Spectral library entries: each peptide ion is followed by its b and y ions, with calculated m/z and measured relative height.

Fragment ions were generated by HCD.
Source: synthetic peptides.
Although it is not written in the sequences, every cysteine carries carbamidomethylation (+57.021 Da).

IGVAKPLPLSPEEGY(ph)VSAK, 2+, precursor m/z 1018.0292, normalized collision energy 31
147.113/9 [y1] 171.113/12 [b2] 218.150/11 [y2] 270.181/64 [b3] 305.182/23 [y3]
341.218/51 [b4] 404.250/10 [y4] 469.313/23 [b5] 566.366/12 [b6] 678.808/11 [y12²⁺]
679.450/53 [b7] 704.302/19 [y6] 735.350/3 [y13²⁺] 776.503/3 [b8] 783.876/3 [y14²⁺]
816.408/2 [b15²⁺] 833.344/7 [y7] 847.924/36 [y15²⁺] 883.442/16 [y16²⁺] 889.587/14 [b9]
932.976/3 [y17²⁺] 961.487/9 [y18²⁺] 962.387/2 [y8] 976.619/17 [b10] 1059.439/59 [y9]
1146.471/28 [y10] 1259.556/9 [y11] 1331.757/3 [b13] 1356.608/85 [y12] 1469.692/8 [y13]
1566.745/100 [y14]

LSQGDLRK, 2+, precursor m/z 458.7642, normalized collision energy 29
147.113/5 [y1] 201.123/26 [b2] 303.214/3 [y2] 329.182/1 [b3] 358.706/31 [y6²⁺]
386.203/2 [b4] 402.222/100 [y7²⁺] 416.298/54 [y3] 501.230/2 [b5] 531.325/9 [y4]
588.346/83 [y5] 716.405/64 [y6] 770.416/3 [b7] 803.437/74 [y7]

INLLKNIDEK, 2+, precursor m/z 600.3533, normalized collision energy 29
147.113/33 [y1] 228.134/14 [b2] 276.155/83 [y2] 341.218/29 [b3] 391.182/22 [y3]
454.302/5 [b4] 504.266/13 [y4] 582.397/14 [b5] 618.309/39 [y5] 696.440/11 [b6]
809.524/13 [b7] 924.551/100 [b8] 1053.594/22 [b9]

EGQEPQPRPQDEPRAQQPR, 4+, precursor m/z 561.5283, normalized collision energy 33
315.130/3 [b3] 426.744/37 [y7²⁺] 444.173/2 [b4] 491.265/15 [y8²⁺] 525.610/31 [y13³⁺]
568.296/4 [y14³⁺] 600.647/100 [y15³⁺] 643.661/17 [y16³⁺] 661.334/6 [y11²⁺] 686.347/4 [y17³⁺]
705.354/6 [y18³⁺] 787.911/1 [y13²⁺]

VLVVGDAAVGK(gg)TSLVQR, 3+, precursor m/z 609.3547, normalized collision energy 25
175.119/3 [y1] 213.160/61 [b2] 303.178/6 [y2] 312.228/23 [b3] 402.246/7 [y3]
411.297/4 [b4] 473.277/2 [y7²⁺] 501.788/5 [y8²⁺] 515.330/4 [y4] 551.322/5 [y9²⁺]
586.841/4 [y10²⁺] 602.362/9 [y5] 622.359/6 [y11²⁺] 679.873/6 [y12²⁺] 703.410/15 [y6]
708.384/63 [y13²⁺] 725.419/3 [b8] 757.918/78 [y14²⁺] 807.452/100 [y15²⁺] 824.488/1 [b9]
863.994/10 [y16²⁺] 945.548/5 [y7] 1002.569/34 [y8] 1101.637/11 [y9] 1172.675/5 [y10]
1243.712/1 [y11] 1415.760/2 [y13]

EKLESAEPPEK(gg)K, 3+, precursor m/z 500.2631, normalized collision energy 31
147.113/2 [y1] 258.145/2 [b2] 308.177/7 [y4²⁺] 356.703/100 [y5²⁺] 371.229/3 [b3]
389.251/7 [y2] 394.195/1 [b7²⁺] 500.271/7 [b4] 518.293/4 [y3] 587.304/3 [b5]
615.346/50 [y4] 658.341/10 [b6] 712.399/52 [y5] 787.383/15 [b7] 841.441/1 [y6]

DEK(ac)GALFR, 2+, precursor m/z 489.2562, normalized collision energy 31
175.119/9 [y1] 245.077/9 [b2] 322.187/9 [y2] 367.221/18 [y6²⁺] 415.182/12 [b3]
435.271/12 [y3] 472.204/1 [b4] 506.309/13 [y4] 563.330/100 [y5] 733.436/34 [y6]

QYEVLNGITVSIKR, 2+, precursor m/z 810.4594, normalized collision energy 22
175.119/30 [y1] 292.129/25 [b2] 421.172/46 [b3] 503.330/33 [y4] 520.240/39 [b4]
602.398/12 [y5] 633.324/21 [b5] 664.898/24 [y12²⁺] 703.446/47 [y6] 747.367/42 [b6]
804.389/13 [b7] 873.552/62 [y8] 987.595/100 [y9] 1100.679/67 [y10] 1199.747/24 [y11]
1328.790/29 [y12]

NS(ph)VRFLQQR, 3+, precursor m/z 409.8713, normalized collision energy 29
175.119/32 [y1] 216.122/5 [y3²⁺] 303.178/55 [y2] 424.248/44 [y6²⁺] 431.236/100 [y3]
473.783/45 [y7²⁺] 544.320/16 [y4] 691.389/19 [y5]

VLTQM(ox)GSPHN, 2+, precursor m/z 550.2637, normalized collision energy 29
213.160/49 [b2] 270.120/9 [y2] 314.207/11 [b3] 367.172/44 [y3] 393.664/15 [y7²⁺]
444.187/53 [y8²⁺] 500.729/26 [y9²⁺] 511.226/21 [y5] 658.261/65 [y6] 786.320/15 [y7]
887.368/100 [y8]

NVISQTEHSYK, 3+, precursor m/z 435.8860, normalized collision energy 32
147.113/100 [y1] 199.108/17 [y3²⁺] 214.119/49 [b2] 267.637/4 [y4²⁺] 310.176/33 [y2]
327.203/5 [b3] 382.682/6 [y6²⁺] 397.208/38 [y3] 446.712/13 [y7²⁺] 490.228/69 [y8²⁺]
534.267/30 [y4] 546.770/18 [y9²⁺] 663.310/20 [y5] 764.357/68 [y6] 892.416/12 [y7]
979.448/53 [y8]

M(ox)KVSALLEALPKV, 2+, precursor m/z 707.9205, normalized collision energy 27
246.181/9 [y2] 276.138/44 [b2] 343.234/100 [y3] 375.206/53 [b3] 444.747/6 [b8²⁺]
456.318/12 [y4] 462.238/6 [b4] 480.265/6 [b9²⁺] 527.355/12 [y5] 533.275/6 [b5]
585.334/6 [b11²⁺] 634.403/3 [y12²⁺] 646.359/9 [b6] 656.398/12 [y6] 759.443/9 [b7]
769.482/12 [y7] 882.566/9 [y8] 888.486/6 [b8] 953.603/9 [y9] 959.523/15 [b9]
1040.635/53 [y10] 1072.607/44 [b10] 1139.703/38 [y11]

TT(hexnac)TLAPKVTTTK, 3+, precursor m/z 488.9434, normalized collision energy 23
147.113/10 [y1] 175.108/16 [y3²⁺] 248.160/4 [y2] 349.208/2 [y3] 387.740/4 [y7²⁺]
423.258/8 [y8²⁺] 450.256/9 [y4] 479.800/15 [y9²⁺] 530.324/88 [y10²⁺] 549.324/3 [y5]
682.388/3 [y11²⁺] 774.472/100 [y7] 845.509/50 [y8] 958.593/20 [y9] 1059.641/29 [y10]

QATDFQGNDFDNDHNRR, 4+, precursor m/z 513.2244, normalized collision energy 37
175.119/29 [y1] 200.103/12 [b2] 223.135/1 [y3²⁺] 291.665/100 [y4²⁺] 301.151/5 [b3]
331.220/2 [y2] 349.178/5 [y5²⁺] 406.200/75 [y6²⁺] 416.178/39 [b4] 445.263/3 [y3]
463.713/31 [y7²⁺] 537.247/61 [y8²⁺] 563.246/19 [b5] 582.322/21 [y4] 594.761/26 [y9²⁺]
651.782/15 [y10²⁺] 680.293/51 [y11²⁺] 744.322/1 [y12²⁺]